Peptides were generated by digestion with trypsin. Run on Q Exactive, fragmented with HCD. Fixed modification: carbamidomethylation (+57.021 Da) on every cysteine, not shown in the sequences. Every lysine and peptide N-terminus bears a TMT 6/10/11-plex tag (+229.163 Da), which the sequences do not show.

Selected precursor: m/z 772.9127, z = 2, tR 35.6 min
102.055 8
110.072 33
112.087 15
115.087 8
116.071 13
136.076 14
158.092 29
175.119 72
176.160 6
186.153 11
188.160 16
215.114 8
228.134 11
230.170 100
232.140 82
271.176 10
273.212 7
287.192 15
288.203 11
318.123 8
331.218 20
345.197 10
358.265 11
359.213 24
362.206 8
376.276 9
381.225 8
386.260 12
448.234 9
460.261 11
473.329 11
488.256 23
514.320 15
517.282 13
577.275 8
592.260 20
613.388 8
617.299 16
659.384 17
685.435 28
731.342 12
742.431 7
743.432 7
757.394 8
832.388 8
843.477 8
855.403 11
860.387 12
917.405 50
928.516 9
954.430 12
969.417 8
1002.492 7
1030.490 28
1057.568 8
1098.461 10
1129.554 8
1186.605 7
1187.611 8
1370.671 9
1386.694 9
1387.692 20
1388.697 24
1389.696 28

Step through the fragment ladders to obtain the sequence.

A neutral mass of 1543.811 Da follows from the precursor at m/z 772.9127 with charge 2+.

With water plus a proton (19.018) as the starting point, the y ladder from the C-terminus reads:
y1 175.119: +156.101 = R
y2 288.203: +113.084 = L/I
y 685.435: +397.232 = a gap (residues unknown)
y 928.516: +243.081 = a gap that could be D + Q, or E + N, or G + W
y 1057.568: +129.052 = E
y 1186.605: +129.037 = E
Mass difference, last y ion to MH+: 358.21 = E with the terminal +229.16

We read the b series from the N-terminus, starting from a proton (1.007):
b1 359.213: +358.206 = E with the terminal +229.16
b2 488.256: +129.043 = E
b3 617.299: +129.043 = E
b4 731.342: +114.043 = N
b5 860.387: +129.045 = E
b6 917.405: +57.018 = G
b7 1030.490: +113.085 = L/I
b8 1129.554: +99.064 = V
Remaining mass between the last b ion and MH+ - H2O: 397.25 = a gap (residues unknown)

b 1129.554 plus y 288.203 differs from the neutral mass plus two protons by 128.07 = Q

EEENEGIVQLR, calculated mass 1543.804 Da, is the peptide that was matched. The mass differences alone cannot distinguish L from I.

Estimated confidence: firm
Peak identities: 102.055 imm E, 112.087 imm R-NH3, 158.092 y1-NH3, 175.119 y1, 230.170 whole tag, 271.176 y2-NH3, 288.203 y2, 331.218 a1, 359.213 b1, 460.261 a2, 488.256 b2, 617.299 b3, 685.435 y6, 731.342 b4, 832.388 a5, 860.387 b5, 917.405 b6, 928.516 y8, 1002.492 a7, 1030.490 b7, 1057.568 y9, 1129.554 b8, 1186.605 y10, 1187.611 y10 M+1